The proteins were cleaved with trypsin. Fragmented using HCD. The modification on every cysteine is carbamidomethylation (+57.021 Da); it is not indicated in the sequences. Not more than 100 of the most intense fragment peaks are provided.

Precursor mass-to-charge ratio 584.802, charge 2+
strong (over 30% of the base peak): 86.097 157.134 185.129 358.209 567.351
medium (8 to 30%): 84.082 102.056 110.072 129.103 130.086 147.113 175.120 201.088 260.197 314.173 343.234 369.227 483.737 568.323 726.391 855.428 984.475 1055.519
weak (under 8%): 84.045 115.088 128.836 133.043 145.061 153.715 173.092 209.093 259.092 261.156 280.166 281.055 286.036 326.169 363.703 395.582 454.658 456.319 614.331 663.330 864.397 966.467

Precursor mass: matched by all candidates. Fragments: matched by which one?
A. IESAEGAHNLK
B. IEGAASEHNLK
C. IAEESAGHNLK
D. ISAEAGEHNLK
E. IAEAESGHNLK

Answer: C (IAEESAGHNLK). Looking at matched b and y ions, we get 3 for A, 3 for B, 10 for C, 3 for D and 8 for E.

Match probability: 99%
Peak annotations:
86.097	imm. L/I
185.129	b2
157.134	a2
726.391	y7
129.103	y1-H2O
147.113	y1
130.086	y1-NH3
201.088	int AE
984.475	y9
102.056	imm. E
568.323	y5
260.197	y2
110.072	imm. H
84.082	imm. K-NH3
855.428	y8
483.737	y9-H2O(2+)
1055.519	y10
314.173	b3
173.092	int AE-CO
966.467	y9-H2O
363.703	y7(2+)
84.045	imm. E-H2O
259.092	int EE